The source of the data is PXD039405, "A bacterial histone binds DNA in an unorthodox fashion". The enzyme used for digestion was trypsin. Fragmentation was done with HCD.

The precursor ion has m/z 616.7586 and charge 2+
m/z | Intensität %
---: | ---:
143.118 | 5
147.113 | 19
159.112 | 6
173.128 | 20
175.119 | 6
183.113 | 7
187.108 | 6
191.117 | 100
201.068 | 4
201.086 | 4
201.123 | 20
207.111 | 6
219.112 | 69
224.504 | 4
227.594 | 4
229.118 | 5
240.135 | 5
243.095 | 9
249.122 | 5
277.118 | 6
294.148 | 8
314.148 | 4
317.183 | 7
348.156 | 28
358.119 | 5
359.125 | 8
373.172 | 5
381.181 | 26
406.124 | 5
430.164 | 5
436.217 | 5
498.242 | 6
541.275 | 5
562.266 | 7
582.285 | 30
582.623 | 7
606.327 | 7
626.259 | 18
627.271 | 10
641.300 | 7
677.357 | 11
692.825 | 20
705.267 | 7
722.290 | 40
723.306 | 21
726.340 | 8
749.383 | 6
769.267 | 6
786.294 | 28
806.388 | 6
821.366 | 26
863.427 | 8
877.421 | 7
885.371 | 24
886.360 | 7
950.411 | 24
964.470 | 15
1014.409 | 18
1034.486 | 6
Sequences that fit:
1. AFEVC[Carbamidomethyl]NMSM[Oxidation]K, probability 99%
Share of listed intensity explained: 60%
Bond coverage: 7 of 9
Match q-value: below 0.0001
Protein match: Glutamate dehydrogenase (B9G79_14870, A0A1Z3NB90)
Position in protein: 208-217
Taxon: Bdellovibrio bacteriovorus
Measured neutral mass: 1231.503 Da
Stretches of unproven order: A1-F2, N6-M7
Annotation: 147.11 (y1); 191.12 (a2); 201.12 (internal EV-CO); 219.11 (b2); 229.12 (internal EV); 277.12 (y2-NH3); 294.15 (y2); 317.18 (y3-CH4SO); 348.16 (b3); 381.18 (y3); 406.12 (internal C[Carbamidomethyl]NM); 562.27 (y5-CH4SO); 626.26 (y5); 722.29 (y6-CH4SO); 769.27 (y6-NH3); 786.29 (y6); 821.37 (y7-CH4SO); 885.37 (y7); 950.41 (y8-CH4SO); 1014.41 (y8)